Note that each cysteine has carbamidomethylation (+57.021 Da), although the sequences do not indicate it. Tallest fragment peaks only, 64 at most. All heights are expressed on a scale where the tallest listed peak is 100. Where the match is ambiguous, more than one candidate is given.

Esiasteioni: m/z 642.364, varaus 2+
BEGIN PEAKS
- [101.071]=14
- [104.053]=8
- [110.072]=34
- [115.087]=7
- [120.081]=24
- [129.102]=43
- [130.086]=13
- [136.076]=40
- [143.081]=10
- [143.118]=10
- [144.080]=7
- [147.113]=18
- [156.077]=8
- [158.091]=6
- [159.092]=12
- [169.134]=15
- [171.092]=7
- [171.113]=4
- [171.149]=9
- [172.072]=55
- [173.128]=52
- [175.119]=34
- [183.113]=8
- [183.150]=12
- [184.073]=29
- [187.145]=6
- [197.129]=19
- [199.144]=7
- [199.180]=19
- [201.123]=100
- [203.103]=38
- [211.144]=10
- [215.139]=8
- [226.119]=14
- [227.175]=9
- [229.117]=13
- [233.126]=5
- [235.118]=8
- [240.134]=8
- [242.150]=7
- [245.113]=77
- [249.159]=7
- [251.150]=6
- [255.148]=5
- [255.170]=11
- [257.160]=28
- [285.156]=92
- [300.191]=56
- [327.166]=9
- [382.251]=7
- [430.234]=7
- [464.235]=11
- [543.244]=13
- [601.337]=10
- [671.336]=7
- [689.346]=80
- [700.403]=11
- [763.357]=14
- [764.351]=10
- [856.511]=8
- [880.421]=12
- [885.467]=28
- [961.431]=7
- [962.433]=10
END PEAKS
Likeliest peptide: SIVVPVPQTTDK, secure
Formula: C57H98N14O19; Protein match: CAP-Gly domain-containing protein (NCU07400, Q7S1L4); Order not fixed by the main ion series: S1-I2, P5-V6, P7-Q8, T9-D11
Ion assignments: imm Q (101.071), y1-H2O (129.102), y1-NH3 (130.086), y1 (147.113), a2 (173.128), b2-H2O (183.113), b2 (201.123), y2-NH3 (245.113), b3 (300.191), PQT internal (327.166), y4 (464.235), PQTTD internal (543.244), y6-H2O (671.336), y6 (689.346), y8 (885.467)

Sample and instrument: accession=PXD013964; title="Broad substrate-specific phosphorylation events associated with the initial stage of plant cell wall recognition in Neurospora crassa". The sample was taken from Neurospora crassa. Sample details: strain: FGSC 2489; genotype: wild type; medium: Vogel's salts, pre-grown on 2% sucrose; treatment: glucomannodextrins; dose: 2 mM; time: 2 minute. Proteolytic enzyme: trypsin. The peptides were measured on Q Exactive.